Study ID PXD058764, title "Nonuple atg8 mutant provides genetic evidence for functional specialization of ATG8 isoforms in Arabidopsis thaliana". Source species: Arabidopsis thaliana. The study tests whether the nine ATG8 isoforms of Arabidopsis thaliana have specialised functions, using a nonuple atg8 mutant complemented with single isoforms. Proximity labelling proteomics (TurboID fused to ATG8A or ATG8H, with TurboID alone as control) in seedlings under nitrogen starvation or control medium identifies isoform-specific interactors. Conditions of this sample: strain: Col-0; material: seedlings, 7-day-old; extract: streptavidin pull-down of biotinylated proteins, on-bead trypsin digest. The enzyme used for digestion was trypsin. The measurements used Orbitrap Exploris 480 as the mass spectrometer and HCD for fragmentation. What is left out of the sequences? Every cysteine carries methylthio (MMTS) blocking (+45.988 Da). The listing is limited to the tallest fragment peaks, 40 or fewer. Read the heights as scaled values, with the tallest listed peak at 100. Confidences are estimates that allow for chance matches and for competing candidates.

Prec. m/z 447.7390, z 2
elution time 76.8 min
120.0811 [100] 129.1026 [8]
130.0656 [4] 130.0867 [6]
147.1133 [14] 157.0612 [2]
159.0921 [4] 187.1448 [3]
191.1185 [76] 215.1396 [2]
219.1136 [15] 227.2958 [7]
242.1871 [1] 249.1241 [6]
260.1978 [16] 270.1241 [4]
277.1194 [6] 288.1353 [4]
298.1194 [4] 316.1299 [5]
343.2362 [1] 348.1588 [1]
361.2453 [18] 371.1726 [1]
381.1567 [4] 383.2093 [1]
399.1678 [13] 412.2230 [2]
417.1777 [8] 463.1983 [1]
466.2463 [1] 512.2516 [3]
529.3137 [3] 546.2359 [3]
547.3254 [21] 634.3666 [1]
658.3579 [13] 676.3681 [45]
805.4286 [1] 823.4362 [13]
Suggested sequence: AFEWTLK (prob. 0.99)
Modifications: none
Theoretical neutral mass: 893.4647 Da
Matched intensity: 94%
Assigned peaks:
Imm-F	120.08
y1-H2O+	129.10
y1-NH3+	130.09
y1+	147.11
Imm-W	159.09
int. TL-CO	187.14
a2+	191.12
int. TL	215.14
b2+	219.11
y2-H2O+	242.19
int. FE-CO	249.12
y2+	260.20
int. WT-H2O	270.12
int. FE	277.12
int. WT	288.14
int. EW-H2O	298.12
int. EW	316.13
y3-H2O+	343.24
b3+	348.16
y3+	361.25
int. EWT-H2O	399.17
y6++	412.22
int. EWT	417.18
int. FEW	463.20
y4-H2O+	529.31
y4+	547.33
y5-H2O+	658.36
y5+	676.37
y6-H2O+	805.43
y6+	823.44